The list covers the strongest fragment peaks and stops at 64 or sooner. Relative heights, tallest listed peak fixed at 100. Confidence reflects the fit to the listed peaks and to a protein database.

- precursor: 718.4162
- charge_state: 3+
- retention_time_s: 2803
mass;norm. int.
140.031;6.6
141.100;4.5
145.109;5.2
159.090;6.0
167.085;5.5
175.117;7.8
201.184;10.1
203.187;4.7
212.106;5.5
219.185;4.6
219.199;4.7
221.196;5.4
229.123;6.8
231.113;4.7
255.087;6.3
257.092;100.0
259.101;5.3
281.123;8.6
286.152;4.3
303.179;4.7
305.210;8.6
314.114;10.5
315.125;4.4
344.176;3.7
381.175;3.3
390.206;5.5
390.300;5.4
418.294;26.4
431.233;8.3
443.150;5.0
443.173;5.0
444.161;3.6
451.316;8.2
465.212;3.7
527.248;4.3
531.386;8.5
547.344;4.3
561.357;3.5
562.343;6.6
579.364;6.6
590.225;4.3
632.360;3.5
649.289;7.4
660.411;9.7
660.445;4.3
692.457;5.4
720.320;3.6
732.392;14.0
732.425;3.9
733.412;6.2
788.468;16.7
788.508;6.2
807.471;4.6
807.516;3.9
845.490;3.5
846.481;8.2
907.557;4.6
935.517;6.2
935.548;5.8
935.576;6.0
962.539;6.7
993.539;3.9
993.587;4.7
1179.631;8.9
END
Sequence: [iTRAQ8plex]-ILEQFPGGSIDLQK[iTRAQ8plex]
Probability: 99%
Modifications: an iTRAQ 8-plex tag on the N-terminus and an iTRAQ 8-plex tag on K14
Monoisotopic mass: 2152.2353 Da
Explained intensity: 23%
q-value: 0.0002
Taxon: Rattus norvegicus
Residues the ladder does not order: P6-I10
Identified fragments:
mz,ion
418.294,b1+
788.468,b4+
660.411,b3+
305.210,tag ion
531.386,b2+
451.316,y1+
579.364,y2+
562.343,y2-NH3+
935.548,b5+
692.457,y3+
390.300,a1+
807.471,y4+

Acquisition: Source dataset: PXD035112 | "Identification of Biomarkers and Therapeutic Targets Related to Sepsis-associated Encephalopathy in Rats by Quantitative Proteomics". Organism of origin: Rattus norvegicus. The sample: strain: Sprague-Dawley; material: whole brain tissue; time: 24 h after surgery; mixed groups: cecal ligation and puncture sepsis and sham surgery. The digesting enzyme was trypsin. Instrument: TripleTOF 5600.